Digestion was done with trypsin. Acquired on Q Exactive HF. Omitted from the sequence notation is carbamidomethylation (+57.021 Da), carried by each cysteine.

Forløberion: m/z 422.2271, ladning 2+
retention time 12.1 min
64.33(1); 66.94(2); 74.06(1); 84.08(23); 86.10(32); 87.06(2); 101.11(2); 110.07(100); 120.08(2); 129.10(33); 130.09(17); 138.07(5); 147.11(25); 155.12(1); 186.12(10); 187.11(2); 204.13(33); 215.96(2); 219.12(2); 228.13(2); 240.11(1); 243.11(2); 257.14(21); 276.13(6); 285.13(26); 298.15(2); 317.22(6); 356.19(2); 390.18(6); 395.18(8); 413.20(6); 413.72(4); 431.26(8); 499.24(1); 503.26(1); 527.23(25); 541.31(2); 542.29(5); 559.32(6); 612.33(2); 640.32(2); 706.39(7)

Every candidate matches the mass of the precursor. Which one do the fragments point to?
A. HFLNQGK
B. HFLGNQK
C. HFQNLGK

Answer: C, HFQNLGK. b and y ions matched in the spectrum: 6 for A, 4 for B and 10 for C.

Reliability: secure, 99%
Fragment ions:
84.08 → Imm-K-NH3
86.10 → Imm-L/I
87.06 → Imm-N
101.11 → Imm-K
110.07 → Imm-H
120.08 → Imm-F
129.10 → y1-H2O
130.09 → y1-NH3
147.11 → y1
186.12 → y2-H2O
187.11 → y2-NH3
204.13 → y2
228.13 → internal-NL
243.11 → internal-QN
257.14 → a2
276.13 → internal-FQ
285.13 → b2
317.22 → y3
356.19 → internal-QNL
390.18 → internal-FQN
395.18 → b3-H2O
413.20 → b3
413.72 → precursor-NH3 2+
431.26 → y4
499.24 → a4
527.23 → b4
542.29 → y5-NH3
559.32 → y5
612.33 → a5
640.32 → b5
706.39 → y6